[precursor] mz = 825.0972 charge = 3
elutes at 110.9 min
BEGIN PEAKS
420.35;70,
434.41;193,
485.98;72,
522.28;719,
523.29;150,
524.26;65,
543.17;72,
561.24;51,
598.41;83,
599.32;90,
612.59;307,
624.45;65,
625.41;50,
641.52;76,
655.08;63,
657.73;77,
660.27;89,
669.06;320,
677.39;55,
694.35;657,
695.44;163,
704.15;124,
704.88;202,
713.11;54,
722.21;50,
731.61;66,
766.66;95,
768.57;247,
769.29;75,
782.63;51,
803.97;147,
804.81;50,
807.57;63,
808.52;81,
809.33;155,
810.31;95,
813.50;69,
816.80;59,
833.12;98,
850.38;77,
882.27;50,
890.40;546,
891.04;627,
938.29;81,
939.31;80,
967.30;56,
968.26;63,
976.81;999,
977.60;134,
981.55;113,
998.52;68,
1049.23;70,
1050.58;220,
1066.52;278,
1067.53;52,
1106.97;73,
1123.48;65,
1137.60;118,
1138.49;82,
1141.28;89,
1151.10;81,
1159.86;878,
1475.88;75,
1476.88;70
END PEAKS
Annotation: 522.28 = y4 | 694.35 = y6 | 809.33 = y7 | 938.29 = y8 | 1066.52 = y9 | 1137.60 = y10 | 803.97 = y14²⁺ | 641.52 = b4 | 434.41 = b6²⁺ | 998.52 = b7 | 612.59 = b9²⁺ | 669.06 = b10²⁺ | 704.88 = b11²⁺ | 768.57 = b12²⁺ | 833.12 = b13²⁺ | 890.40 = b14²⁺ | 976.81 = b16²⁺ | 677.39 = y6-NH3 | 624.45 = b4-NH3 | 981.55 = b7-NH3 | 1141.28 = b19-H2O²⁺ | 523.29 = y4 M+1 | 695.44 = y6 M+1 | 810.31 = y7 M+1 | 1067.53 = y9 M+1 | 1138.49 = y10 M+1
Match: (tmt)-LAARPEMPQLAQEDGDFLSR
Chance of being right: 99%
Also possible: none
Formula: C104[13C]4H174N29[15N]O34S; Calculated monoisotopic mass: 2472.2634 Da; Precursor mass error: +2.6 ppm; Share of listed intensity explained: 59%; Cleavages seen: 10 of 19; Taxon: Paratrimastix pyriformis; Observed mass: 2472.270 Da; Order not shown by the fragments: L1-R4, P5-E6, P8-Q9, G15-D16, F17-R20

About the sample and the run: The origin of the sample is Paratrimastix pyriformis. Sample details: material: cells; tmt channels: differential centrifugation subcellular fractions (LOPIT). Enzymatic digestion was performed using trypsin. Fragmentation by CID; spectra measured on Orbitrap Fusion. The fragment scans are low resolution (about ±0.5 m/z).